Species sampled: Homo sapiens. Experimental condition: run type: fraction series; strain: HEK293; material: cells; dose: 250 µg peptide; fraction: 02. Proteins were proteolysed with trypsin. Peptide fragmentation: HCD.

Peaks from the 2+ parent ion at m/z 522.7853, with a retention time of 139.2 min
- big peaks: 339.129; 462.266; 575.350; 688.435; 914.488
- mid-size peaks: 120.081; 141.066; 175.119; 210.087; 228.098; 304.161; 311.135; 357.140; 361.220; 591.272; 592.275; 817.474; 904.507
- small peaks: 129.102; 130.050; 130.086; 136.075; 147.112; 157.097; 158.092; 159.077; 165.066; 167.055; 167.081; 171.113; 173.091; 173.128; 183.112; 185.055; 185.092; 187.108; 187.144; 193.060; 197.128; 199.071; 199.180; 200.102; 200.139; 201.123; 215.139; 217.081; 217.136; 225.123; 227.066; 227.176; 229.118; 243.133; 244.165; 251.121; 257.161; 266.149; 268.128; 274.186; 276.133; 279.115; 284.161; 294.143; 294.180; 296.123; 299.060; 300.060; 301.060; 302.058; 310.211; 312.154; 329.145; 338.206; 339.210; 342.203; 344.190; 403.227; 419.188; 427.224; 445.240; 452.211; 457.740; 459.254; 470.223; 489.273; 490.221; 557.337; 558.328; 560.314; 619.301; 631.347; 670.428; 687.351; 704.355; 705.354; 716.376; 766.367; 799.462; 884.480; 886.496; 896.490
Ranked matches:
* [Carbamyl]-PSELLTSVR - secure, 99%
Calculated mass: 1043.5611 Da
Backbone bonds with an ion: 8 of 8
Protein's organism: Homo sapiens
Residues the ladder does not order: none
Peaks accounted for:
b(1): 141.066
y(1)-17: 158.092
y(1): 175.119
SV internal: 187.108
LT-28 internal: 187.144
LT-18 internal: 197.128
SE-18 internal: 199.071
LL-28 internal: 199.180
a(2): 200.102
b(2)-18: 210.087
LT internal: 215.139
SE internal: 217.081
EL-18 internal: 225.123
LL internal: 227.176
b(2): 228.098
EL internal: 243.133
y(2)-17: 257.161
y(2): 274.186
a(3): 329.145
b(3)-18: 339.129
y(3)-17: 344.190
b(3): 357.140
y(3): 361.220
y(4)-17: 445.240
b(4)-18: 452.211
y(4): 462.266
b(4): 470.223
y(5)-18: 557.337
y(5)-17: 558.328
y(5): 575.350
y(6)-18: 670.428
y(6): 688.435
y(7)-18: 799.462
y(7): 817.474
y(8)-18: 886.496
y(8): 904.507